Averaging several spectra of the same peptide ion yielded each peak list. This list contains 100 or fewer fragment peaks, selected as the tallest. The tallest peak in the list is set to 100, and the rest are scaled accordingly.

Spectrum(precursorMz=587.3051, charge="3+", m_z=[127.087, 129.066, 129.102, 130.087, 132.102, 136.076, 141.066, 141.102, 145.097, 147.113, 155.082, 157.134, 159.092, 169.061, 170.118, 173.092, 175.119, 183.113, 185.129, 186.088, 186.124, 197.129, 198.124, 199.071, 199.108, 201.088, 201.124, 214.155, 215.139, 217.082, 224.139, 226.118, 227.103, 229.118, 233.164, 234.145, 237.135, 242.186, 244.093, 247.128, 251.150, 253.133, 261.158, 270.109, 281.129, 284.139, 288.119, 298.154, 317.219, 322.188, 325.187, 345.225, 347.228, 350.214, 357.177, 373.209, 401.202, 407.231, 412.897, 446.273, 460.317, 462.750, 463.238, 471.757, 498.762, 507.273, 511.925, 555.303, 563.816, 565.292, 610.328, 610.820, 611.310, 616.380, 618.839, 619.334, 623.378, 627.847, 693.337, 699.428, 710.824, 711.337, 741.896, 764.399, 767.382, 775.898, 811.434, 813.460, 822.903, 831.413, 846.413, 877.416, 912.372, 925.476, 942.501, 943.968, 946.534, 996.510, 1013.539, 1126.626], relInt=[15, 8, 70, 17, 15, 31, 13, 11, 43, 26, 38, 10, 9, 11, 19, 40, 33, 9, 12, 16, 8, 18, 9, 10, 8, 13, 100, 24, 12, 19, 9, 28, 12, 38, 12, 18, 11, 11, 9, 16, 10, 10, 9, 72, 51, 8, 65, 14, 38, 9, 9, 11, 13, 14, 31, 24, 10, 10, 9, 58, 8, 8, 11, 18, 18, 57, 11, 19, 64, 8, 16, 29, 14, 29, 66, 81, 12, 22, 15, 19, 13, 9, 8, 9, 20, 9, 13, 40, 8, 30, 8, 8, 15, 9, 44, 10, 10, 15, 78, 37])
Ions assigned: y1+ +R = 175.119 | y3+ +GL = 345.225 | y4+ +T = 446.273 | y6+ +GI = 616.380 | b2+ +AT = 173.092 | b3+ +D = 288.119 | b4+ +I = 401.202 | b2-H2O+ = 155.082 | b3-H2O+ = 270.109 | a2+ = 145.097 | a4+ = 373.209
Proposed sequence: ATDIQLAENM[+57.0215]GITGLR, probability 0.85
Modified residues: carbamidomethylation on M10; Molecular formula: C73H126N22O26S; Monoisotopic mass: 1758.8934 Da; Source protein: Histidine biosynthesis bifunctional protein HisB (hisB, P06987); Location: 132-147; Taxon: Escherichia coli; Residues the ladder does not order: A1-T2, Q5-M10, G11-I12, G14-L15

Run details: The sample was obtained from Escherichia coli. For these spectra the fragmentation method was HCD.